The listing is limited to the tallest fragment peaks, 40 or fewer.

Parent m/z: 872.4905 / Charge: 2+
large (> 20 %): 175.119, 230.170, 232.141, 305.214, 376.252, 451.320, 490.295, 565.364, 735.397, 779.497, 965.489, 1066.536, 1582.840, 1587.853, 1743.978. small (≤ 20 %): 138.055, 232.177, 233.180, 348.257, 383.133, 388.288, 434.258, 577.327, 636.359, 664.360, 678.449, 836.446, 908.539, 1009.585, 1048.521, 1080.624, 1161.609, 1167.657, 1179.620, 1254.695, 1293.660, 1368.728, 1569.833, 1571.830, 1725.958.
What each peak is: 451.320 = y1 +K[TMTpro] | 565.364 = y2 +N | 678.449 = y3 +I | 779.497 = y4 +T | 908.539 = y5 +E | 1009.585 = y6 +T | 1080.624 = y7 +A | 1167.657 = y8 +S | 1254.695 = y9 +S | 1368.728 = y10 +N | 376.252 = b1 +[TMTpro]-A | 490.295 = b2 +N | 577.327 = b3 +S | 664.360 = b4 +S | 735.397 = b5 +A | 836.446 = b6 +T | 965.489 = b7 +E | 1066.536 = b8 +T | 1179.620 = b9 +I | 1293.660 = b10 +N | 1048.521 = b8-H2O | 1161.609 = b9-H2O | 348.257 = a1 | 1743.978 = precursor | 305.214 = whole tag
Peptide: [TMTpro]-ANSSATETINK[TMTpro]
Confidence in the match: high
Mods: a TMTpro tag on the N-terminus and a TMTpro tag on K11
Chemical formula: C61[13C]14H128N16[15N]4O26
Monoisotopic mass: 1742.9660 Da
Error: +0.3 ppm
Share of listed intensity explained: 59%
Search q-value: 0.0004
Source protein: Desmoplakin (DSP, P15924)
Species: Homo sapiens
Neutral mass: 1742.966 Da
Stretches of unproven order: none

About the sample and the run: The analysed material came from Homo sapiens. Heart tissue reduced/alkylated (TCEP, chloroacetamide), SP3 Lys-C/trypsin digestion, TiO2 then Fe-NTA phosphopeptide enrichment, TMTpro labelling, high-pH reversed-phase fractionation into 12 fractions, nanoLC C18 on Q Exactive HF-X, DDA top15 HCD. Protease for the digest: trypsin. Acquisition instrument: Q Exactive HF-X. Processing: isotope clusters collapsed and converted to charge 1; other peaks left as measured.